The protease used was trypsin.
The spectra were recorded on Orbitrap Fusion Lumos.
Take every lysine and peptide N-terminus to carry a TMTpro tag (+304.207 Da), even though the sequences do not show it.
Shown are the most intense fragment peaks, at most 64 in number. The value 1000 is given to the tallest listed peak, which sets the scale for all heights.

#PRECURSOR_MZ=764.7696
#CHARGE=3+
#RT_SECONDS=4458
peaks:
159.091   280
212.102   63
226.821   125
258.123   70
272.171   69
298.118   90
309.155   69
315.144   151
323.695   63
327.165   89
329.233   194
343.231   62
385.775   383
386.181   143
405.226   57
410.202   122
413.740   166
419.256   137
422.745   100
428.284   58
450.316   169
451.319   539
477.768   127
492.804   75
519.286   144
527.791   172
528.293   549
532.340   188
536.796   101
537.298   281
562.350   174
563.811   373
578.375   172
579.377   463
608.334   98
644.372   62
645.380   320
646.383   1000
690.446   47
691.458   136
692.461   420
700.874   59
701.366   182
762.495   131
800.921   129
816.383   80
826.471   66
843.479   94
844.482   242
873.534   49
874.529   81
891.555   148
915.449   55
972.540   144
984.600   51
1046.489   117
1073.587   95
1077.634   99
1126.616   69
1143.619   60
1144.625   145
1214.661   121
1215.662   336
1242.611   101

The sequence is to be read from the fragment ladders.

Given a precursor m/z of 764.7696 and a charge of 3+, the neutral mass equals 2291.287 Da.

y-ion series, C-terminus onward, starting at 19.018 (water plus a proton):
y1 451.319: +432.301 = K(+304.21)
y2 579.377: +128.058 = Q
y3 692.461: +113.084 = L/I
y5 891.555: +199.094 = possibly A + Q
y6 1077.634: +186.079 = W
Taking the last y ion from MH+ leaves 1214.66 = a gap that this step does not resolve

b series read N-terminus first; origin at a proton (1.007):
b1 419.256: +418.249 = N with the terminal +304.21
b2 532.340: +113.084 = L/I
b3 646.383: +114.043 = N
b5 844.482: +198.099 = possibly P + T
b6 972.540: +128.058 = Q
b7 1073.587: +101.047 = T
b8 1144.625: +71.038 = A
b9 1215.662: +71.037 = A

So far the sequence reads NLN[gap 198.099]QTAAW[gap 199.094]LQK, with masses in place of the unread parts. L is written for L/I.

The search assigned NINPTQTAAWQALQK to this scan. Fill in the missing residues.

- PT: calculated 198.100, observed 198.099
- QA: calculated 199.096, observed 199.094
Its calculated mass is 2291.288 Da, and the precursor gives 2291.287.

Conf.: 0.99
Fragment assignments: y1 451.32; y2 579.38; y3 692.46; y5 891.56; y6 1077.63; b1 419.26; b2 532.34; b3 646.38; b5 844.48; b6 972.54; b7 1073.59; b8 1144.63; b9 1215.66; y2-NH3 562.35; y5-NH3 874.53; b5-H2O 826.47; b8-H2O 1126.62; internal NP 212.10; internal AW 258.12; internal PTQ-H2O 309.16; internal WQ 315.14; internal PTQ 327.17; internal AWQ 386.18; immonium W 159.09